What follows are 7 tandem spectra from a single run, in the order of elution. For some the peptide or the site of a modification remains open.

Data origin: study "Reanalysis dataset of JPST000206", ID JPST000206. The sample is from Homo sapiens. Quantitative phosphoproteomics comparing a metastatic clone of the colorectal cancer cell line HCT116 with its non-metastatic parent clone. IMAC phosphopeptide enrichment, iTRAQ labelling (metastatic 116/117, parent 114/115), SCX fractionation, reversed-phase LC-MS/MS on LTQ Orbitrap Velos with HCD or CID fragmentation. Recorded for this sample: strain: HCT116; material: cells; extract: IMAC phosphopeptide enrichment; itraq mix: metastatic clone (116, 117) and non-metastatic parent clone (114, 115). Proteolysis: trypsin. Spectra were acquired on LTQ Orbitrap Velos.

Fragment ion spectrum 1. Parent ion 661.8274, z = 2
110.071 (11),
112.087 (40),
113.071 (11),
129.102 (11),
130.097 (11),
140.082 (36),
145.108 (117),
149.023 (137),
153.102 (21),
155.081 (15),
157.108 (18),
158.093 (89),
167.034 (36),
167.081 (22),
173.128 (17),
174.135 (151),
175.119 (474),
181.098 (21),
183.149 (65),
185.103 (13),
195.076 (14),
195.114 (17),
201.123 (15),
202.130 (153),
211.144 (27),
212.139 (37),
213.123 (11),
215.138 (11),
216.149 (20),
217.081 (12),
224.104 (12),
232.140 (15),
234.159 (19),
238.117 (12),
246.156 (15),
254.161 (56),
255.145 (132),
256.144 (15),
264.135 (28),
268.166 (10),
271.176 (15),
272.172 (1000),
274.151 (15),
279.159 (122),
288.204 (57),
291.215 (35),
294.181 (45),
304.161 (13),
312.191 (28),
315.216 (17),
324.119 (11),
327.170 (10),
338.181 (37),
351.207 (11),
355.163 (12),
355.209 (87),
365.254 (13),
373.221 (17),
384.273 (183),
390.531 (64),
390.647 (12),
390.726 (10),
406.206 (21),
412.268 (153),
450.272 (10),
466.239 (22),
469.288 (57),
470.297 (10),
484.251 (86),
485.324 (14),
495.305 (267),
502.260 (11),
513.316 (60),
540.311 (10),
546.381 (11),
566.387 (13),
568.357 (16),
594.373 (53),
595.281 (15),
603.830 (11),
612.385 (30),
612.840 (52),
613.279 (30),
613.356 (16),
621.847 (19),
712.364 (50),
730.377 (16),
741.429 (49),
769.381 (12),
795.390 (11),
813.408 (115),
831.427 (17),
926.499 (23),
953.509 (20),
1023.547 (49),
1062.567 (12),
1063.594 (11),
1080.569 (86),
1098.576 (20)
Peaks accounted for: 175.12 = y1 +R, 272.17 = y2 +P, 202.13 = b1 +[iTRAQ4plex]-G, 412.27 = b3 +PL, 513.32 = b4 +T, 612.39 = b5 +V, 741.43 = b6 +E, 157.11 = y1-H2O, 158.09 = y1-NH3, 254.16 = y2-H2O, 255.15 = y2-NH3, 355.21 = y3-H3PO4, 484.25 = y4-H3PO4, 712.36 = y6-H3PO4, 813.41 = y7-H3PO4, 926.50 = y8-H3PO4, 1023.55 = y9-H3PO4, 495.31 = b4-H2O, 594.37 = b5-H2O, 953.51 = b8-H3PO4, 174.14 = a1, 384.27 = a3, 485.32 = a4, 612.84 = p-H3PO4++, 173.13 = int(TV-CO), 183.15 = int(PL-CO), 201.12 = int(TV), 211.14 = int(PL), 215.14 = int(LT), 294.18 = int(PLT-H2O), 312.19 = int(PLT), 540.31 = int(PLTVE), 112.09 = imm(R-NH3), 145.11 = whole tag, 256.14 = y2-NH3 iso1
Candidates, best first:
- [iTRAQ4plex]-GPLTVEET[Phospho]PR (prob. 0.99)
Elemental formula: C51[13C]3H92N14[15N]O21P; Mass error: +0.1 ppm; Share of listed intensity explained: 72%; Bonds covered: 7 of 9; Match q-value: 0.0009; Protein's organism: Homo sapiens; Order not shown by the fragments: P2-L3, E7-T8

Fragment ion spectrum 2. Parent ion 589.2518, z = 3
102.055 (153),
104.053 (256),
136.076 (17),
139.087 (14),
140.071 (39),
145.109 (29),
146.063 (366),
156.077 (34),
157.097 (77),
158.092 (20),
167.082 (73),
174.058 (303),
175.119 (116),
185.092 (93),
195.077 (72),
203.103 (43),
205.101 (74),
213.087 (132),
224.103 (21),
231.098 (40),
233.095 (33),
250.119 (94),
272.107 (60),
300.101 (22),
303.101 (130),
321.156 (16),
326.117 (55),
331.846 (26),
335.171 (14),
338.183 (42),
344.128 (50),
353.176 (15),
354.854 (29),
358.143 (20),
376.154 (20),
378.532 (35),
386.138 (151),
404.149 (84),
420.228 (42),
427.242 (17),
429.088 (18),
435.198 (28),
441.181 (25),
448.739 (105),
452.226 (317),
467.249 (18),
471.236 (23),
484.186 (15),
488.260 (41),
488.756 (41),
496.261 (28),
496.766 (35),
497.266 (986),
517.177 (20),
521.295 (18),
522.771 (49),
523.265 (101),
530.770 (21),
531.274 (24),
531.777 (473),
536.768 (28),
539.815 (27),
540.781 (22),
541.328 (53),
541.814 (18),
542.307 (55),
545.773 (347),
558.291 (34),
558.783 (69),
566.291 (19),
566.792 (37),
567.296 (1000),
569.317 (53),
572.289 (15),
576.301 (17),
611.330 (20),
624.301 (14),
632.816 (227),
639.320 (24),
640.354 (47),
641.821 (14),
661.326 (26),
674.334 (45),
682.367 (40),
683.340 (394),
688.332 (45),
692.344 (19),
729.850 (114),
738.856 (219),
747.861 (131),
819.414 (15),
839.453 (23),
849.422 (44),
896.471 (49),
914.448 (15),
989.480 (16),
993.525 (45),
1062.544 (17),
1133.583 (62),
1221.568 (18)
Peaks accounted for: 175.12 = y1 +R, 338.18 = y2 +Y, 452.23 = y3 +N, 839.45 = y5 +K[iTRAQ4plex]D, 420.23 = y5++, 896.47 = y6 +G, 448.74 = y6++, 993.53 = y7 +P, 497.27 = y7++, 174.06 = b1 +[Acetyl]-M, 303.10 = b2 +E, 404.15 = b3 +T, 158.09 = y1-NH3, 321.16 = y2-NH3, 435.20 = y3-NH3, 488.26 = y7-H2O++, 488.76 = y7-NH3++, 1062.54 = y8-H3PO4, 531.78 = y8-H3PO4++, 1133.58 = y9-H3PO4, 567.30 = y9-H3PO4++, 632.82 = y10-H3PO4++, 683.34 = y11-H3PO4++, 747.86 = y12-H3PO4++, 386.14 = b3-H2O, 517.18 = b4-H2O, 146.06 = a1, 376.15 = a3, 203.10 = int(ET-CO), 205.10 = int(TM-CO), 213.09 = int(ET-H2O), 231.10 = int(ET), 233.10 = int(TM), 542.31 = int(PGK[iTRAQ4plex]D), 819.41 = int(PGK[iTRAQ4plex]DNY), 102.06 = imm(E), 104.05 = imm(M), 136.08 = imm(Y), 145.11 = whole tag
Candidates, best first:
- [Acetyl]-METMAS[Phospho]PGK[iTRAQ4plex]DNYR (prob. 0.99)
Elemental formula: C67[13C]3H113N19[15N]O27PS2; Mass error: +0.1 ppm; Share of listed intensity explained: 69%; Bonds covered: 9 of 12; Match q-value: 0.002; Protein's organism: Homo sapiens; Order not shown by the fragments: M4-S6, K9-D10

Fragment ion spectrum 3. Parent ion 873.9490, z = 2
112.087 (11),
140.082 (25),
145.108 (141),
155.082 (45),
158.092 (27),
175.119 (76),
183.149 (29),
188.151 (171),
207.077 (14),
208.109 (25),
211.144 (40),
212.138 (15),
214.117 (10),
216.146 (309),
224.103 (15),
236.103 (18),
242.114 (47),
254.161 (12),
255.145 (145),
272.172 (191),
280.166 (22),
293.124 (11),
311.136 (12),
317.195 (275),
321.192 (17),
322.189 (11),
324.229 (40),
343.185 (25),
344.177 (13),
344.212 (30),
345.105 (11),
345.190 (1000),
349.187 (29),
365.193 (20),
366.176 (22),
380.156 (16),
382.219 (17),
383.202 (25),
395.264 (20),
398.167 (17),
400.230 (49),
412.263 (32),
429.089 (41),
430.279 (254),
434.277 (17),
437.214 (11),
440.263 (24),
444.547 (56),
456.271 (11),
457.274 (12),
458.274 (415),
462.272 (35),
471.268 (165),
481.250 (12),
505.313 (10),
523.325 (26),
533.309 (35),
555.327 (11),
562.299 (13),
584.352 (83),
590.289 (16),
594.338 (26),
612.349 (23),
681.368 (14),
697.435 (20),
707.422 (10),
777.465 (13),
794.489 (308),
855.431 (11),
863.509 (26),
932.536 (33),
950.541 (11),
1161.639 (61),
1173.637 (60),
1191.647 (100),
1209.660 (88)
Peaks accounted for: 175.12 = y1 +R, 272.17 = y2 +P, 400.23 = y3 +Q, 471.27 = y4 +A, 584.35 = y5 +L, 697.44 = y6 +L, 794.49 = y7 +P, 481.25 = y8++ +S[Phospho], 216.15 = b1 +[iTRAQ4plex]-A, 345.19 = b2 +E, 458.27 = b3 +L, 555.33 = b4 +P, 612.35 = b5 +G, 158.09 = y1-NH3, 254.16 = y2-H2O, 255.15 = y2-NH3, 382.22 = y3-H2O, 383.20 = y3-NH3, 777.47 = y7-NH3, 863.51 = y8-H3PO4, 950.54 = y9-H3PO4, 1191.65 = y12-H3PO4, 440.26 = b3-H2O, 594.34 = b5-H2O, 681.37 = b6-H2O, 855.43 = b8-H3PO4, 188.15 = a1, 317.20 = a2, 430.28 = a3, 155.08 = int(PG), 183.15 = int(LP-CO), 211.14 = int(LP), 224.10 = int(PGS-H2O), 242.11 = int(PGS), 324.23 = int(PLL), 395.26 = int(PLLA), 523.33 = int(PLLAQ), 112.09 = imm(R-NH3), 145.11 = whole tag
Candidates, best first:
- [iTRAQ4plex]-AELPGSSS[Phospho]PLLAQPR (prob. 0.85)
- [iTRAQ4plex]-AELPGSS[Phospho]SPLLAQPR (prob. 0.05)
- [iTRAQ4plex]-AELPGS[Phospho]SSPLLAQPR (prob. 0.05)
Elemental formula: C70[13C]3H124N20[15N]O26P; Mass error: -0.0 ppm; Share of listed intensity explained: 82%; Bonds covered: 13 of 14; Protein's organism: Homo sapiens; Order not shown by the fragments: none

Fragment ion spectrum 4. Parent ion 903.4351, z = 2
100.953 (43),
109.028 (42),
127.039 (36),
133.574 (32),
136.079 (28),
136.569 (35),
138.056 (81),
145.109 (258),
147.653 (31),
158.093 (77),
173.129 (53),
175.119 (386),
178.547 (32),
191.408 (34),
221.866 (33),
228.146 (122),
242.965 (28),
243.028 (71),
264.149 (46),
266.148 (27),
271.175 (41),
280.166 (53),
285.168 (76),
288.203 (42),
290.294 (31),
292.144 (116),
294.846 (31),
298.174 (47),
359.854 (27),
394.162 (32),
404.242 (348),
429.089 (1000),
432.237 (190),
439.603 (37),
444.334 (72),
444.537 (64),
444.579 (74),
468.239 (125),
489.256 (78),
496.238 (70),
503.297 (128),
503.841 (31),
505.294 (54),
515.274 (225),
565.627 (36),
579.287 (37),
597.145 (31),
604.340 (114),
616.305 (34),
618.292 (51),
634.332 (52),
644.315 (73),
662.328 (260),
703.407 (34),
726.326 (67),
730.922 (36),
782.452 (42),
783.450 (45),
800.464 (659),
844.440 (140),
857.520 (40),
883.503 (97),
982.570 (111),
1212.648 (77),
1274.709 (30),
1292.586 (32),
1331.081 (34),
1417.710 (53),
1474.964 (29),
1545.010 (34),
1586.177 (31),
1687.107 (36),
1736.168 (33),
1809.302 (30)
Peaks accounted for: 175.12 = y1 +R, 288.20 = y2 +L, 503.30 = y5 +GAS, 604.34 = y6 +T, 703.41 = y7 +V, 800.46 = y8 +P, 292.14 = b1 +[iTRAQ4plex]-M[Oxidation], 496.24 = b3 +GF, 726.33 = b5 +TE, 158.09 = y1-NH3, 271.18 = y2-NH3, 782.45 = y8-H2O, 883.50 = y9-H3PO4, 982.57 = y10-H3PO4, 1212.65 = y12-H3PO4, 285.17 = b2-CH4SO, 432.24 = b3-CH4SO, 662.33 = b5-CH4SO, 264.15 = a1, 468.24 = a3, 280.17 = int(PVT-H2O), 298.17 = int(PVT), 145.11 = whole tag
Candidates, best first:
- [iTRAQ4plex]-M[Oxidation]GFTEVT[Phospho]PVTGASLR (prob. 0.99)
Elemental formula: C72[13C]3H125N19[15N]O27PS; Mass error: +0.2 ppm; Share of listed intensity explained: 45%; Bonds covered: 9 of 14; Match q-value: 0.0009; Protein's organism: Homo sapiens; Order not shown by the fragments: G2-F3, T4-E5, V6-T7, G11-S13

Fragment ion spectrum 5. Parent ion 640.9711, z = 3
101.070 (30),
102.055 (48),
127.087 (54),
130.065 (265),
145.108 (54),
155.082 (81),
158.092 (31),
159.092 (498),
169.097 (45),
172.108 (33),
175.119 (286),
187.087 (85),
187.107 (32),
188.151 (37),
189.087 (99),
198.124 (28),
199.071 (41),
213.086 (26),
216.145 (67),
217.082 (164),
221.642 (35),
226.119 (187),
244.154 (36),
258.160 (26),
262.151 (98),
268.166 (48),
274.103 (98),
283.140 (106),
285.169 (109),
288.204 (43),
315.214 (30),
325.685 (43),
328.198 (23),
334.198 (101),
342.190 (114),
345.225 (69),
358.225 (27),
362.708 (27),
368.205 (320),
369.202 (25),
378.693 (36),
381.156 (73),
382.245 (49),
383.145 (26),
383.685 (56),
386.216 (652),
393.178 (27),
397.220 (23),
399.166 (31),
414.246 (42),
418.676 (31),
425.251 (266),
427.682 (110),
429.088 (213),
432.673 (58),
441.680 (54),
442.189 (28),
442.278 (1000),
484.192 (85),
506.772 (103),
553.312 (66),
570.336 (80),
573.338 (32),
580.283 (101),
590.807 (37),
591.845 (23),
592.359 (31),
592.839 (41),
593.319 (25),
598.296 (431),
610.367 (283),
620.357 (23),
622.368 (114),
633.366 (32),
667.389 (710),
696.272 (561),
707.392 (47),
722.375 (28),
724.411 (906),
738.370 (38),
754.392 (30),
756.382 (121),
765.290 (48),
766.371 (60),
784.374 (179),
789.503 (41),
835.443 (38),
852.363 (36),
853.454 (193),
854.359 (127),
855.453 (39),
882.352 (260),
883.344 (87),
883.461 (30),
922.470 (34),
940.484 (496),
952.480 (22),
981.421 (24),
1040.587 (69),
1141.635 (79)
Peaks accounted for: 175.12 = y1 +R, 288.20 = y2 +L, 345.23 = y3 +G, 442.28 = y4 +P, 221.64 = y4++, 570.34 = y5 +Q, 667.39 = y6 +P, 334.20 = y6++, 724.41 = y7 +G, 362.71 = y7++, 853.45 = y8 +E, 940.48 = y9 +S, 216.15 = b1 +[iTRAQ4plex]-A, 383.15 = b2 +S[Phospho], 484.19 = b3 +T, 696.27 = b5 +PD, 882.35 = b6 +W, 981.42 = b7 +V, 158.09 = y1-NH3, 328.20 = y3-NH3, 425.25 = y4-NH3, 553.31 = y5-NH3, 325.69 = y6-NH3++, 835.44 = y8-H2O, 922.47 = y9-H2O, 285.17 = b2-H3PO4, 386.22 = b3-H3PO4, 598.30 = b5-H3PO4, 784.37 = b6-H3PO4, 188.15 = a1, 854.36 = a6, 127.09 = int(GP-CO), 155.08 = int(GP), 169.10 = int(VS-H2O), 187.11 = int(VS), 189.09 = int(SE-CO), 198.12 = int(PQ-CO), 199.07 = int(SE-H2O), 213.09 = int(PD), 217.08 = int(SE), 226.12 = int(PQ), 268.17 = int(PGL), 274.10 = int(SEG), 283.14 = int(GPQ), 399.17 = int(PDW), 101.07 = imm(Q), 102.06 = imm(E), 159.09 = imm(W), 145.11 = whole tag, 883.34 = b6 iso1
Candidates, best first:
- [iTRAQ4plex]-AS[Phospho]TPDWVSEGPQPGLR (prob. 0.75)
- [iTRAQ4plex]-AST[Phospho]PDWVSEGPQPGLR (prob. 0.25)
Protein's organism: Homo sapiens

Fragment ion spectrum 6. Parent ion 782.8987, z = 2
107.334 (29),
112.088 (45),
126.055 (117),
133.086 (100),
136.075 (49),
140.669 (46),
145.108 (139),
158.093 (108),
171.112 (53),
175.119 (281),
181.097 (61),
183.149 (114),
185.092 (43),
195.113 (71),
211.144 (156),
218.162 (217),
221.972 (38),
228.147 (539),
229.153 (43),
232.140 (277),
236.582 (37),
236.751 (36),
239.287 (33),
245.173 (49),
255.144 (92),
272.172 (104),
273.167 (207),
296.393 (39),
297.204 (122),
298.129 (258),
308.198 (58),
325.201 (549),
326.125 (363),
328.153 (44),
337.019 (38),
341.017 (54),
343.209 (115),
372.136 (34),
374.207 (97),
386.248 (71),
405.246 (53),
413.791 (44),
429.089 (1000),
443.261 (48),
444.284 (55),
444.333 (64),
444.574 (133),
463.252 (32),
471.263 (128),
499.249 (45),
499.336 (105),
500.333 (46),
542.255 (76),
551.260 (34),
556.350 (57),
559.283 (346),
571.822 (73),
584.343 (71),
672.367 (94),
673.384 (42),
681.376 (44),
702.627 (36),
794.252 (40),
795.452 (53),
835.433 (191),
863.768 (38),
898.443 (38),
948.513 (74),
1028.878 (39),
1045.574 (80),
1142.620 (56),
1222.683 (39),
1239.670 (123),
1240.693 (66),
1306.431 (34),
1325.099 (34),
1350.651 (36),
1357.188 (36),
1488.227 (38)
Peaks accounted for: 175.12 = y1 +R, 232.14 = y2 +G, 559.28 = y5 +PTE, 672.37 = y6 +L, 835.43 = y7 +Y, 948.51 = y8 +L, 1045.57 = y9 +P, 1142.62 = y10 +P, 571.82 = y10++, 1239.67 = y11 +P, 326.13 = b1 +[iTRAQ4plex]-T[Phospho], 158.09 = y1-NH3, 542.26 = y5-NH3, 325.20 = b2-H3PO4, 795.45 = b6-H3PO4, 298.13 = a1, 308.20 = int(PPL), 328.15 = int(PTE), 374.21 = int(PLY), 405.25 = int(PPPL), 471.26 = int(PPLY), 584.34 = int(PPLYL), 112.09 = imm(R-NH3), 136.08 = imm(Y), 145.11 = whole tag, 1240.69 = y11 iso1
Candidates, best first:
- [iTRAQ4plex]-T[Phospho]PPPLYLPTEGR (prob. 0.99)
Elemental formula: C66[13C]3H110N16[15N]O22P; Mass error: +0.5 ppm; Share of listed intensity explained: 44%; Bonds covered: 9 of 11; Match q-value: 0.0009; Protein's organism: Homo sapiens; Order not shown by the fragments: P8-E10

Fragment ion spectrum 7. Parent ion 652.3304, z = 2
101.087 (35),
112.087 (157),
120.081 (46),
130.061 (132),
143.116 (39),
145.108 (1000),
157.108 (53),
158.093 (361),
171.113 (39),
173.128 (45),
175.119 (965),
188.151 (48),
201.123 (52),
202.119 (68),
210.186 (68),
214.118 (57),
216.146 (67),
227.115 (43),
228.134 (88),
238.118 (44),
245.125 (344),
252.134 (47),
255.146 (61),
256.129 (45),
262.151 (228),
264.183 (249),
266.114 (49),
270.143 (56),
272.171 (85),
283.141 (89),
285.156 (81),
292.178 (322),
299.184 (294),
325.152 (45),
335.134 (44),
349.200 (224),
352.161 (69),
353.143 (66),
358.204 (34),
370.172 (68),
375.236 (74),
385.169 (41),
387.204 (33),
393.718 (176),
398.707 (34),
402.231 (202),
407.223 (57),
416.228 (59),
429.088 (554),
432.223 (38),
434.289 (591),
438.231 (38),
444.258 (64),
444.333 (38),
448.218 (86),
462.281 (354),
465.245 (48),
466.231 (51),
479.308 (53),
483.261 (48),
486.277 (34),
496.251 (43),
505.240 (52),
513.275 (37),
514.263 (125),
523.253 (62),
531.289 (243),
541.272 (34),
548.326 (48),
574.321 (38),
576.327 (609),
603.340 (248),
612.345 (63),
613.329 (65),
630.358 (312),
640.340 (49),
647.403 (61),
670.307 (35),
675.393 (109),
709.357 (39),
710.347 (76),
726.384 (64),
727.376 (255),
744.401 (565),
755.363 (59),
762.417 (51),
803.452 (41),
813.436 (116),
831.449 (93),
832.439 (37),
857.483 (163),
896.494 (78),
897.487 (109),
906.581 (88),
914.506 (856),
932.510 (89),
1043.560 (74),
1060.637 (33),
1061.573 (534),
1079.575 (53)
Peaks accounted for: 175.12 = y1 +R, 262.15 = y2 +S, 375.24 = y3 +I, 292.18 = b1 +[iTRAQ4plex]-F, 349.20 = b2 +G, 462.28 = b3 +L, 576.33 = b4 +N, 675.39 = b5 +V, 157.11 = y1-H2O, 158.09 = y1-NH3, 245.13 = y2-NH3, 531.29 = y5-H3PO4, 630.36 = y6-H3PO4, 857.48 = y8-H3PO4, 914.51 = y9-H3PO4, 831.45 = b7-H3PO4, 264.18 = a1, 434.29 = a3, 548.33 = a4, 647.40 = a5, 603.34 = p-H3PO4++, 143.12 = int(GL-CO), 171.11 = int(GL), 173.13 = int(IS-CO), 201.12 = int(IS), 214.12 = int(NV), 228.13 = int(LN), 285.16 = int(GLN), 112.09 = imm(R-NH3), 120.08 = imm(F), 145.11 = whole tag, 832.44 = b7-H3PO4 iso1
Candidates, best first:
- [iTRAQ4plex]-FGLNVSS[Phospho]ISR (prob. 0.99)
Elemental formula: C51[13C]3H91N15[15N]O19P; Mass error: +0.6 ppm; Share of listed intensity explained: 57%; Bonds covered: 8 of 9; Protein's organism: Homo sapiens; Order not shown by the fragments: S6-S7